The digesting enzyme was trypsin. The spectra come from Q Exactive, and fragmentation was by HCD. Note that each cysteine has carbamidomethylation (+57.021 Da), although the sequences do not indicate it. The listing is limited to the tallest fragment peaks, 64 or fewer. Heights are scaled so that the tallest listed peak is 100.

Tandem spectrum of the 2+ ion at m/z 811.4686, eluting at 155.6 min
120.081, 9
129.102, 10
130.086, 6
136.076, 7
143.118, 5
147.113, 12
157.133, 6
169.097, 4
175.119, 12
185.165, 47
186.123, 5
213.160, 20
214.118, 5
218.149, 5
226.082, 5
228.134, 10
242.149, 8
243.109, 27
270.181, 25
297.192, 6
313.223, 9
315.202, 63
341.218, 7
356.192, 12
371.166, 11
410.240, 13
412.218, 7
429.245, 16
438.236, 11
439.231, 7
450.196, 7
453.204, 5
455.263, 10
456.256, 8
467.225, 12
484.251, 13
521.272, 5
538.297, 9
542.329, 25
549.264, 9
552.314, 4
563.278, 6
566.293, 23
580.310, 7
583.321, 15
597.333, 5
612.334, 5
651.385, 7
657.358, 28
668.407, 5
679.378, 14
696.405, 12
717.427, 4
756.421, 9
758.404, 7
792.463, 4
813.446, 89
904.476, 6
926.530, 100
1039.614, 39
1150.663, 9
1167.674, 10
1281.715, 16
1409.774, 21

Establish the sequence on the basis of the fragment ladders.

The precursor ion (m/z 811.4686, charge 2+) has a neutral mass of 1620.923 Da.

y series read C-terminus first; origin at water plus a proton (19.018):
y1 147.113: +128.095 = K
y2 218.149: +71.036 = A
y3 315.202: +97.053 = P
y4 429.245: +114.043 = N
y5 542.329: +113.084 = L/I
y6 657.358: +115.029 = D
y7 756.421: +99.063 = V
y8 813.446: +57.025 = G
y9 926.530: +113.084 = L/I
y10 1039.614: +113.084 = L/I
y11 1167.674: +128.060 = Q
y12 1281.715: +114.041 = N
y? 1409.774: +128.059 = a gap that fits Q, or A + G (order open)
Going from the last y ion to the whole peptide (MH+): 212.16 = a gap that fits L/I + V (order open)

b series, N-terminal residue first, counted from a proton (1.007):
b2 213.160: +212.153 = a gap that fits L/I + V (order open)
b3 270.181: +57.021 = G
b4 341.218: +71.037 = A
b5 455.263: +114.045 = N
b6 583.321: +128.058 = Q
b7 696.405: +113.084 = L/I

So far the sequence reads <gap 212.153>GANQLLGVDLNPAK, with masses in place of the unread parts. Leu and Ile weigh the same, so both are written L.

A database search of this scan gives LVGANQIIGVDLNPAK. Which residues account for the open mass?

- LV: calculated 212.152, observed 212.153
Its calculated mass is 1620.920 Da, and the precursor gives 1620.923.

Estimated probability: 0.99
Peak assignments: 147.11 (y1), 218.15 (y2), 315.20 (y3), 429.25 (y4), 542.33 (y5), 657.36 (y6), 756.42 (y7), 813.45 (y8), 926.53 (y9), 1039.61 (y10), 1167.67 (y11), 1281.72 (y12), 1409.77 (y14), 213.16 (b2), 270.18 (b3), 341.22 (b4), 455.26 (b5), 583.32 (b6), 696.41 (b7), 129.10 (y1-H2O), 130.09 (y1-NH3), 297.19 (y3-H2O), 412.22 (y4-NH3), 438.24 (b5-NH3), 566.29 (b6-NH3), 679.38 (b7-NH3), 792.46 (b8-NH3), 185.17 (a2), 313.22 (a4), 668.41 (a7), 169.10 (int PA), 228.13 (int LN), 242.15 (int QI), 243.11 (int NQ), 356.19 (int NQI), 371.17 (int GANQ)